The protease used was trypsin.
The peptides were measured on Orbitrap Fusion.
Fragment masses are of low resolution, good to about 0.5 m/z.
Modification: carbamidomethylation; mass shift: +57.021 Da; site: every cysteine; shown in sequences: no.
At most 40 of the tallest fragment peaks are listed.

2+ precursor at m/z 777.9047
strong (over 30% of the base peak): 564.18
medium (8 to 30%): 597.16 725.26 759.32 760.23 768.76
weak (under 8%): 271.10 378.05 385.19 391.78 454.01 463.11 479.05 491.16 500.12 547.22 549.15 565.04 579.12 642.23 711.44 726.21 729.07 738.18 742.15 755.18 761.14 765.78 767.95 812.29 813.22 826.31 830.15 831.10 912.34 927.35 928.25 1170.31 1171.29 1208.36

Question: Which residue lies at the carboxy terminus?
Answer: Lysine, written K.

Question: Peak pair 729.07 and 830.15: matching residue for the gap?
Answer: Observed 101.08, residue mass 101.05, matched to threonine (T).

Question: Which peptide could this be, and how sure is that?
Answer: AAEIDQTTPPALAEK (99%)

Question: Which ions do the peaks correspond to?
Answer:
| m/z | ion |
|---|---|
| 725.26 | y7 |
| 826.31 | y8 |
| 642.23 | y12^2+ |
| 742.15 | y14^2+ |
| 385.19 | b4 |
| 500.12 | b5 |
| 729.07 | b7 |
| 830.15 | b8 |
| 1208.36 | b12 |
| 812.29 | b8-H2O |
| 768.76 | prec-H2O^2+ |
| 726.21 | y7 M+1 |
| 831.10 | b8 M+1 |

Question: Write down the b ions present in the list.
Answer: b4, b5, b7, b8 and b12.

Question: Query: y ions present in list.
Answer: y7, y8, y12 and y14.